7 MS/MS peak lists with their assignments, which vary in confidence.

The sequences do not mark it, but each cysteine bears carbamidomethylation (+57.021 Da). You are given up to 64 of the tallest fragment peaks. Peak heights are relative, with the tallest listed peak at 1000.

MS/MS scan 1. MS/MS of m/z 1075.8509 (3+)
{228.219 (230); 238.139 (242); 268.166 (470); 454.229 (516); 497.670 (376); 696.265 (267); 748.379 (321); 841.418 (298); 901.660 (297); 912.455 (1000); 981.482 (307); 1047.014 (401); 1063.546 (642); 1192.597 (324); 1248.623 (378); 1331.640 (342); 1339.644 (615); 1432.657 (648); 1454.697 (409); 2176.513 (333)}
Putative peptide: LDGASLHFAPM[+15.9949]EFPAVADFECTTALVEAAK as its M+1 isotope, probability 60%
Neutral mass: 3224.531 Da (M+1 peak)
Annotation:
{228.219 (230) unknown; 238.139 (242) unknown; 268.166 (470) int(PAV); 454.229 (516) int(PAVAD); 497.670 (376) unknown; 696.265 (267) unknown; 748.379 (321) unknown; 841.418 (298) b8; 901.660 (297) unknown; 912.455 (1000) b9; 981.482 (307) unknown; 1047.014 (401) unknown; 1063.546 (642) y10; 1192.597 (324) y11; 1248.623 (378) unknown; 1331.640 (342) unknown; 1339.644 (615) y12; 1432.657 (648) b13; 1454.697 (409) y13; 2176.513 (333) unknown}

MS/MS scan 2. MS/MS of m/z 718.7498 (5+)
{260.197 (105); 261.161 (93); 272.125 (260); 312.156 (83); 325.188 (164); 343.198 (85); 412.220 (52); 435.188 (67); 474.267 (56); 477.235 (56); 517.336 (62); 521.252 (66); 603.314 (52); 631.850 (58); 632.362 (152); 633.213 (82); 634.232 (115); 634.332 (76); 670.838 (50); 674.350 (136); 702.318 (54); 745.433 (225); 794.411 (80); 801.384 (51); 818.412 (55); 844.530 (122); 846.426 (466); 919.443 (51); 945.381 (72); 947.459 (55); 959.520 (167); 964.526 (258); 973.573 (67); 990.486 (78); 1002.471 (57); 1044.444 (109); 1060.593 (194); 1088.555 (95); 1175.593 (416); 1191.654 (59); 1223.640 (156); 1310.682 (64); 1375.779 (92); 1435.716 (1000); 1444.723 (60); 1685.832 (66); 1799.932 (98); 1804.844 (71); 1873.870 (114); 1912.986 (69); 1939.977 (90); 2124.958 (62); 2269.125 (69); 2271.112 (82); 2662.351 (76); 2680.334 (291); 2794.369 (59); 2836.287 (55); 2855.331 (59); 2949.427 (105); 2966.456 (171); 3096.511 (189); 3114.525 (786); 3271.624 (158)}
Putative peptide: unknown
Neutral mass: 3588.713 Da

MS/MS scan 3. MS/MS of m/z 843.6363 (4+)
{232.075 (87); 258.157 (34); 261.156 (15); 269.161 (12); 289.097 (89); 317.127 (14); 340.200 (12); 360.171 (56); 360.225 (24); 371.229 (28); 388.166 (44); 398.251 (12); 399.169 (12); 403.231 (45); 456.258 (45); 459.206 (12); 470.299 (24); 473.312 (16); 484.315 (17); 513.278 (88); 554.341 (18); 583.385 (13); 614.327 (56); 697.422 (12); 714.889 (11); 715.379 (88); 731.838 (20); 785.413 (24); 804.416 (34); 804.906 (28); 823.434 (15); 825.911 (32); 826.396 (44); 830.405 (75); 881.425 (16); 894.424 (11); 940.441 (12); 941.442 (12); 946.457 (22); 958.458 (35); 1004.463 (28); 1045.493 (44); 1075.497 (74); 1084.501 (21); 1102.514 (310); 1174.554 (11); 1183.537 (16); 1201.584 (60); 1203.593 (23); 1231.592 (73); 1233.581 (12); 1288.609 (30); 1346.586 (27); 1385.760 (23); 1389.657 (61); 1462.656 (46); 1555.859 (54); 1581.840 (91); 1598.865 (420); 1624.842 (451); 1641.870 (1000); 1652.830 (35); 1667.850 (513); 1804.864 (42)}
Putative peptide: ACGVAGIRPGAYCEPK[+100.0160]M[+15.9949]TSVGSQDTTGPMTR, probability 30%; alternatively ACGVAGIRPGAYCEPK[+100.0160]MTSVGSQDTTGPM[+15.9949]TR, probability 10%
Neutral mass: 3370.516 Da
Annotation (first sequence):
{232.075 (87) b2; 258.157 (34) y2-18; 261.156 (15) unknown; 269.161 (12) unknown; 289.097 (89) b3; 317.127 (14) unknown; 340.200 (12) unknown; 360.171 (56) a4; 360.225 (24) unknown; 371.229 (28) unknown; 388.166 (44) b4; 398.251 (12) unknown; 399.169 (12) unknown; 403.231 (45) unknown; 456.258 (45) unknown; 459.206 (12) b5; 470.299 (24) unknown; 473.312 (16) unknown; 484.315 (17) unknown; 513.278 (88) unknown; 554.341 (18) unknown; 583.385 (13) unknown; 614.327 (56) unknown; 697.422 (12) unknown; 714.889 (11) unknown; 715.379 (88) unknown; 731.838 (20) b14^2+; 785.413 (24) b8; 804.416 (34) unknown; 804.906 (28) unknown; 823.434 (15) unknown; 825.911 (32) unknown; 826.396 (44) unknown; 830.405 (75) unknown; 881.425 (16) unknown; 894.424 (11) b16^2+; 940.441 (12) unknown; 941.442 (12) unknown; 946.457 (22) unknown; 958.458 (35) unknown; 1004.463 (28) unknown; 1045.493 (44) unknown; 1075.497 (74) y10-18; 1084.501 (21) unknown; 1102.514 (310) b20-18^2+; 1174.554 (11) unknown; 1183.537 (16) b22^2+; 1201.584 (60) unknown; 1203.593 (23) unknown; 1231.592 (73) y12-18; 1233.581 (12) unknown; 1288.609 (30) unknown; 1346.586 (27) b25-18^2+; 1385.760 (23) unknown; 1389.657 (61) unknown; 1462.656 (46) b14; 1555.859 (54) unknown; 1581.840 (91) unknown; 1598.865 (420) unknown; 1624.842 (451) unknown; 1641.870 (1000) unknown; 1652.830 (35) unknown; 1667.850 (513) unknown; 1804.864 (42) unknown}

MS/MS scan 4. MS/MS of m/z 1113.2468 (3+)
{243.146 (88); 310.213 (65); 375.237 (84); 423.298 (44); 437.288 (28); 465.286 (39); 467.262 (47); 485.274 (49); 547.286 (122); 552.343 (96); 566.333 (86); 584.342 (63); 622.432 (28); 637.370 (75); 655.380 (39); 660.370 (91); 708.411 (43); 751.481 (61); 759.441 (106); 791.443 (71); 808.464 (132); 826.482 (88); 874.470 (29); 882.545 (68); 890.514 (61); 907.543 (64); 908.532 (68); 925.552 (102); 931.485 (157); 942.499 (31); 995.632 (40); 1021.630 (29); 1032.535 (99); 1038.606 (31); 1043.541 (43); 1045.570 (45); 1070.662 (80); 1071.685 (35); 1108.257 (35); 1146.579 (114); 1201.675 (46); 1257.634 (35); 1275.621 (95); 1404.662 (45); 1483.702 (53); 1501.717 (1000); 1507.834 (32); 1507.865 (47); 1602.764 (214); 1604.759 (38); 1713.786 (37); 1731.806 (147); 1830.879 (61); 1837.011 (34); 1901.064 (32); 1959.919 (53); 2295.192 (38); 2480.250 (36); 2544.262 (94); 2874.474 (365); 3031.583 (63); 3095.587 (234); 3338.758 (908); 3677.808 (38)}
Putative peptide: AK[+43.0058]PVLLEPIM[+15.9949]KVEVETPEENTGDVIGDLSR, probability 80%; alternatively AKPVLLEPIM[+15.9949]K[+43.0058]VEVETPEENTGDVIGDLSR, probability 10%
Neutral mass: 3336.719 Da
Annotation (first sequence):
{243.146 (88) b2; 310.213 (65) int(PVL); 375.237 (84) y3; 423.298 (44) int(PVLL); 437.288 (28) unknown; 465.286 (39) unknown; 467.262 (47) unknown; 485.274 (49) unknown; 547.286 (122) y5; 552.343 (96) int(PVLLE); 566.333 (86) unknown; 584.342 (63) unknown; 622.432 (28) unknown; 637.370 (75) unknown; 655.380 (39) unknown; 660.370 (91) y6; 708.411 (43) unknown; 751.481 (61) unknown; 759.441 (106) y7; 791.443 (71) unknown; 808.464 (132) unknown; 826.482 (88) unknown; 874.470 (29) y8; 882.545 (68) unknown; 890.514 (61) unknown; 907.543 (64) unknown; 908.532 (68) unknown; 925.552 (102) unknown; 931.485 (157) y9; 942.499 (31) unknown; 995.632 (40) unknown; 1021.630 (29) unknown; 1032.535 (99) y10; 1038.606 (31) unknown; 1043.541 (43) unknown; 1045.570 (45) unknown; 1070.662 (80) unknown; 1071.685 (35) unknown; 1108.257 (35) unknown; 1146.579 (114) y11; 1201.675 (46) unknown; 1257.634 (35) unknown; 1275.621 (95) y12; 1404.662 (45) y13; 1483.702 (53) y14-18; 1501.717 (1000) y14; 1507.834 (32) unknown; 1507.865 (47) b13; 1602.764 (214) y15; 1604.759 (38) unknown; 1713.786 (37) y16-18; 1731.806 (147) y16; 1830.879 (61) y17; 1837.011 (34) b16; 1901.064 (32) unknown; 1959.919 (53) y18; 2295.192 (38) unknown; 2480.250 (36) y23-64; 2544.262 (94) y23; 2874.474 (365) unknown; 3031.583 (63) y28-64; 3095.587 (234) y28; 3338.758 (908) unknown; 3677.808 (38) unknown}

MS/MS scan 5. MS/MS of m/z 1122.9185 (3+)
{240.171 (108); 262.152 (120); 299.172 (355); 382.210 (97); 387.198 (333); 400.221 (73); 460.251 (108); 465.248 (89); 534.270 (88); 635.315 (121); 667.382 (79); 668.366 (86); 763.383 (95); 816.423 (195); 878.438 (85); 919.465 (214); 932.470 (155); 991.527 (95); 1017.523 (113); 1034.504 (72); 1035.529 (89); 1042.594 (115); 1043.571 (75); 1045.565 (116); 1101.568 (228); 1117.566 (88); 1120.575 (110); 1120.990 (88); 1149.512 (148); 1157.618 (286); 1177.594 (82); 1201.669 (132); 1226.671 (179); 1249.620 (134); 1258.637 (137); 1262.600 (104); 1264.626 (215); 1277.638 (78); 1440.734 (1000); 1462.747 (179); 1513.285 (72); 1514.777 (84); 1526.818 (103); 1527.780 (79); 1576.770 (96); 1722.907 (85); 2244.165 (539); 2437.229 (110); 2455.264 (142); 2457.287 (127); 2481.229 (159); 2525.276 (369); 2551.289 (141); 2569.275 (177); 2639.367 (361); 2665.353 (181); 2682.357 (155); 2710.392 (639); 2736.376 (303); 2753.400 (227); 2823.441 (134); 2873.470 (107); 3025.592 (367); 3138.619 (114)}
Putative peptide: not identified
Neutral mass: 3365.734 Da

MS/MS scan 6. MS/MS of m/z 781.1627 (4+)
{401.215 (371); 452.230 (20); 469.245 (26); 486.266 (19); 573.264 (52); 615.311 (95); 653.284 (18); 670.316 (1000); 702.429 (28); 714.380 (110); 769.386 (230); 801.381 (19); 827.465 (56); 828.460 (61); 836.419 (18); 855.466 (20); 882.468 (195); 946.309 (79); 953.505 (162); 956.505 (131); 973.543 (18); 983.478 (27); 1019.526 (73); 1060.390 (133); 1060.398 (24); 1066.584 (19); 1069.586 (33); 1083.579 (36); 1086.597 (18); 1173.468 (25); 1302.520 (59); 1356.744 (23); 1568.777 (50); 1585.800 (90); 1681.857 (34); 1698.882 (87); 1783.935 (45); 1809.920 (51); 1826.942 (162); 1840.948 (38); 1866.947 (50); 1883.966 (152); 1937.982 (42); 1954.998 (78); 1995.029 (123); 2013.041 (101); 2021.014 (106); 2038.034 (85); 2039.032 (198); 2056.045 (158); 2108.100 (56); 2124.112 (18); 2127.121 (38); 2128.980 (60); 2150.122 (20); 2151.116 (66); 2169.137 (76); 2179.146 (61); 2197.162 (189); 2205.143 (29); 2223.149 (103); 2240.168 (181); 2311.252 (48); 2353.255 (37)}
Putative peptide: unknown
Neutral mass: 3120.622 Da

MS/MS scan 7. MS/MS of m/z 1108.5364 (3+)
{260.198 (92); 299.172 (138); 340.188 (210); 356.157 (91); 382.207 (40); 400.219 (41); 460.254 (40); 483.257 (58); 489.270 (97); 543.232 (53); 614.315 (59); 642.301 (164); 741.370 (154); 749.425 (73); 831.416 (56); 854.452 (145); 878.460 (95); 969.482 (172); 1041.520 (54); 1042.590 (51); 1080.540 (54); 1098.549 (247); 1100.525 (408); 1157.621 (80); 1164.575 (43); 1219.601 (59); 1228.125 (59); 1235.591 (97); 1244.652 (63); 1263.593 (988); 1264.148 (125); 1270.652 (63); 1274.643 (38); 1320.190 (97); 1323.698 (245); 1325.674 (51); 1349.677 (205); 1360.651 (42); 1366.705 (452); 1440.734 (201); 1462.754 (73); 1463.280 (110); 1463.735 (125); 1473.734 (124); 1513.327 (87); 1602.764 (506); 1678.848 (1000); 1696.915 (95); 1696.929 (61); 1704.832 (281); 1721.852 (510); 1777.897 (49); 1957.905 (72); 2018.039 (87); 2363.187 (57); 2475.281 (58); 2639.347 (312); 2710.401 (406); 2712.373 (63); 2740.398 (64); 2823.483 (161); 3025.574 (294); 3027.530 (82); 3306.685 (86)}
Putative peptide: GQYGHVVIDMYPLEPGSNPK[+43.0058]GYEFINDIK, probability 90%
Theoretical neutral mass: 3322.5969 Da | Neutral mass: 3322.587 Da
Annotation:
{260.198 (92) y2; 299.172 (138) unknown; 340.188 (210) int(PLE); 356.157 (91) int(PGSN); 382.207 (40) unknown; 400.219 (41) unknown; 460.254 (40) unknown; 483.257 (58) unknown; 489.270 (97) y4; 543.232 (53) b5; 614.315 (59) unknown; 642.301 (164) b6; 741.370 (154) b7; 749.425 (73) y6; 831.416 (56) unknown; 854.452 (145) b8; 878.460 (95) y7; 969.482 (172) b9; 1041.520 (54) y8; 1042.590 (51) unknown; 1080.540 (54) y9-18; 1098.549 (247) y9; 1100.525 (408) b10; 1157.621 (80) unknown; 1164.575 (43) unknown; 1219.601 (59) unknown; 1228.125 (59) unknown; 1235.591 (97) y21^2+; 1244.652 (63) unknown; 1263.593 (988) b11; 1264.148 (125) unknown; 1270.652 (63) unknown; 1274.643 (38) unknown; 1320.190 (97) unknown; 1323.698 (245) unknown; 1325.674 (51) unknown; 1349.677 (205) y11-17; 1360.651 (42) b12; 1366.705 (452) y11; 1440.734 (201) unknown; 1462.754 (73) y12-18; 1463.280 (110) unknown; 1463.735 (125) y12-17; 1473.734 (124) b13; 1513.327 (87) unknown; 1602.764 (506) b14; 1678.848 (1000) unknown; 1696.915 (95) unknown; 1696.929 (61) unknown; 1704.832 (281) y15-17; 1721.852 (510) y15; 1777.897 (49) unknown; 1957.905 (72) b18; 2018.039 (87) unknown; 2363.187 (57) unknown; 2475.281 (58) unknown; 2639.347 (312) unknown; 2710.401 (406) unknown; 2712.373 (63) unknown; 2740.398 (64) unknown; 2823.483 (161) unknown; 3025.574 (294) unknown; 3027.530 (82) unknown; 3306.685 (86) unknown}

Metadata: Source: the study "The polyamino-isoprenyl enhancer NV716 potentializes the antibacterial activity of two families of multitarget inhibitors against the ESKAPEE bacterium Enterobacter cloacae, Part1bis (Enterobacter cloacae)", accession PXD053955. Sample: Enterobacter cloacae. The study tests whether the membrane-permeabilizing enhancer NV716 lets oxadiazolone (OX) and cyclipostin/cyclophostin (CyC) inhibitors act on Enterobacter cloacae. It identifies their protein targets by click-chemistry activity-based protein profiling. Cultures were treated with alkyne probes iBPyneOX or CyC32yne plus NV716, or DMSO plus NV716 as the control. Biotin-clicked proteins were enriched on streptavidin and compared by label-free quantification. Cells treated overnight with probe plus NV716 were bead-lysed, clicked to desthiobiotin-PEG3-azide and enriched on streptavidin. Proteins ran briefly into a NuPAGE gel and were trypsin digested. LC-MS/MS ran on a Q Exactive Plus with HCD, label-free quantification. Peptides were generated by digestion with trypsin. Instrument for these spectra: Q Exactive Plus. The software merged each recognised isotope cluster into one peak at charge 1.